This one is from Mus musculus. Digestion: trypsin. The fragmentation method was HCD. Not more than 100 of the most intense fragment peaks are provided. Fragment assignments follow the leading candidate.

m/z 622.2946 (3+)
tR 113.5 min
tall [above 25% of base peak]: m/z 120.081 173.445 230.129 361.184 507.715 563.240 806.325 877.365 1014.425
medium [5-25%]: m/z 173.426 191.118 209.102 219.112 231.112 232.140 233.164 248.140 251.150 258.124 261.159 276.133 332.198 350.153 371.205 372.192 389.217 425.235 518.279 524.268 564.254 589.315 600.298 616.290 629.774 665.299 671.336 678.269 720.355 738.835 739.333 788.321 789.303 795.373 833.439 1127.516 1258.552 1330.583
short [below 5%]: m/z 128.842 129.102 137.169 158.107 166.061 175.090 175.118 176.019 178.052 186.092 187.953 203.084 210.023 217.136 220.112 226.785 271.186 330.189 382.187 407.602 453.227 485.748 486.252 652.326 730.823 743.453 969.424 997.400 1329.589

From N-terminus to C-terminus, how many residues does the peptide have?
16 residues.

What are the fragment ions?
175.12 (y1 +R); 232.14 (y2 +G); 361.18 (y3 +E); 563.24 (y5 +SD); 678.27 (y6 +D); 806.33 (y7 +Q); 877.37 (y8 +A); 1014.43 (y9 +H); 507.72 (y9(2+)); 1127.52 (y10 +L); 564.25 (y10(2+)); 1258.55 (y11 +M); 629.77 (y11(2+)); 1329.59 (y12 +A); 665.30 (y12(2+)); 738.84 (y13(2+) +F); 795.37 (y14(2+) +L); 276.13 (b2 +QF); 389.22 (b3 +L); 788.32 (y7-H2O); 789.30 (y7-NH3); 997.40 (y9-NH3); 258.12 (b2-H2O); 371.21 (b3-H2O); 372.19 (b3-NH3); 518.28 (b4-H2O); 589.32 (b5-H2O); 720.36 (b6-H2O); 833.44 (b7-H2O); 485.75 (b8-H2O(2+)); 486.25 (b8-NH3(2+)); 248.14 (a2); 616.29 (p-H2O(3+)); 175.09 (internal-AM-CO); 191.12 (internal-FA-CO); 203.08 (internal-AM); 209.10 (internal-HA); 219.11 (internal-FA); 233.16 (internal-FL-CO); 251.15 (internal-LH); 261.16 (internal-FL); 332.20 (internal-LFA); 350.15 (internal-FAM); 453.23 (internal-AMLH); 120.08 (Imm-F); 739.33 (y13(2+) 13C); 1330.58 (y12 13C)

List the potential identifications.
{"QFLFAMLHAQDSDEGR": 0.99}